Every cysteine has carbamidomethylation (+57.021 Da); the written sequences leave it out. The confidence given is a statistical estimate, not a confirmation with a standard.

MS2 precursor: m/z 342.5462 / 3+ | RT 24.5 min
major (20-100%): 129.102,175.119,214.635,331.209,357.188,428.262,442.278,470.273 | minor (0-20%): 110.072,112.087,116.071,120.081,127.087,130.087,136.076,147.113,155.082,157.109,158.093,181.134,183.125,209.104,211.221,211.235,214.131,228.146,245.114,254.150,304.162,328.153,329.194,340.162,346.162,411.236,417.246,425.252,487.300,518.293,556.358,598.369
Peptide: RAEIKPGVR
P(correct): 99%
Other candidates: none found
Mods: none | Chemical formula: C44H80N16O12 | Theoretical neutral mass: 1024.6142 Da | Precursor error: +2.5 ppm | Bond coverage: 6 of 8 | Protein match: Syntenin-2 (SDCBP2, Q9H190) | Location: 99-107 | Taxon: Homo sapiens | Observed mass: 1024.617 Da | Residues whose order the peaks leave open: R1-A2, G7-V8
Peak labels: 112.087 is R-NH3 immonium | 127.087 is PG-CO internal | 155.082 is PG internal | 157.109 is y1-H2O | 158.093 is y1-NH3 | 175.119 is y1 | 214.635 is y4^2 | 228.146 is b2 | 254.150 is PGV internal | 329.194 is a3 | 331.209 is y3 | 340.162 is b3-NH3 | 357.188 is b3 | 411.236 is y4-NH3 | 428.262 is y4 | 442.278 is a4 | 470.273 is b4 | 556.358 is y5 | 598.369 is b5

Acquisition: The origin of the sample is Homo sapiens. Recorded for this sample: material: stimulated saliva; extract: LysC and trypsin digest; method: nano-LC C18 reversed phase, Q Exactive HF, top12 DDA HCD. The proteins underwent trypsin digestion. Which fragmentation method? HCD.